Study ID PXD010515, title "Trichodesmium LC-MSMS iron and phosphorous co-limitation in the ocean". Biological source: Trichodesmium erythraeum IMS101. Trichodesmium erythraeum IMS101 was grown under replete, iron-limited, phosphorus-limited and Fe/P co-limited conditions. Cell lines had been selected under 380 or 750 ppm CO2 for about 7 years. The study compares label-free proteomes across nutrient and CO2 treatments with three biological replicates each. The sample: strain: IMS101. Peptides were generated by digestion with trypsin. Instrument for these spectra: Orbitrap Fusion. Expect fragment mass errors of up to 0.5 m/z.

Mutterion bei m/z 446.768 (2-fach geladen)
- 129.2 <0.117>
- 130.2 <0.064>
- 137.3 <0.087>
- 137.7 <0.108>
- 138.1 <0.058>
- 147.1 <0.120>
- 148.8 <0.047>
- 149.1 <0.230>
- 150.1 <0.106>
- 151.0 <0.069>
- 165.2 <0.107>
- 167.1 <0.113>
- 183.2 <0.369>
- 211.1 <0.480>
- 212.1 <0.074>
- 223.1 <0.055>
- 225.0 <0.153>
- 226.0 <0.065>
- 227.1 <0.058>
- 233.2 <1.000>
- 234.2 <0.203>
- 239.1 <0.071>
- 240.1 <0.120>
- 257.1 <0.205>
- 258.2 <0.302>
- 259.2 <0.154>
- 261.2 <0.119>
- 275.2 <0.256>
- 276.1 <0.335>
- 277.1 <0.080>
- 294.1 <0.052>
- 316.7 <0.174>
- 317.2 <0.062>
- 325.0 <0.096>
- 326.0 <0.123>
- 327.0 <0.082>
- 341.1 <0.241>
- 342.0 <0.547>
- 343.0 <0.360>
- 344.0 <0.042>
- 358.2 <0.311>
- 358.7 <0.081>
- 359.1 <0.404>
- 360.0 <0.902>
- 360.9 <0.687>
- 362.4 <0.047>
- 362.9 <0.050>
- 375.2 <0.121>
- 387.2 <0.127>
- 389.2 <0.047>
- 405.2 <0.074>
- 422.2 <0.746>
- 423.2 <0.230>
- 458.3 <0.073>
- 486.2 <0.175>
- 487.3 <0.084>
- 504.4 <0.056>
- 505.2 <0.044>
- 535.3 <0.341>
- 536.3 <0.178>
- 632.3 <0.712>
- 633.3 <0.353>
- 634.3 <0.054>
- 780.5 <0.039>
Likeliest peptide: LFPLFQK
Assignment confidence: high, 99%
Modified residues: none
Formula: C46H69N9O9
Theoretical neutral mass: 891.5218 Da
Share of listed intensity explained: 38%
Bonds covered: 5 of 6
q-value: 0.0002
Taxon: Trichodesmium erythraeum
Neutral mass: 891.521 Da
Peak assignments:
147.1  y1
233.2  a2
257.1  y2-H2O
258.2  y2-NH3
261.2  b2
275.2  y2
316.7  y5^2
358.2  b3
405.2  y3-NH3
422.2  y3
423.2  y3 isotope
535.3  y4
632.3  y5
633.3  y5 isotope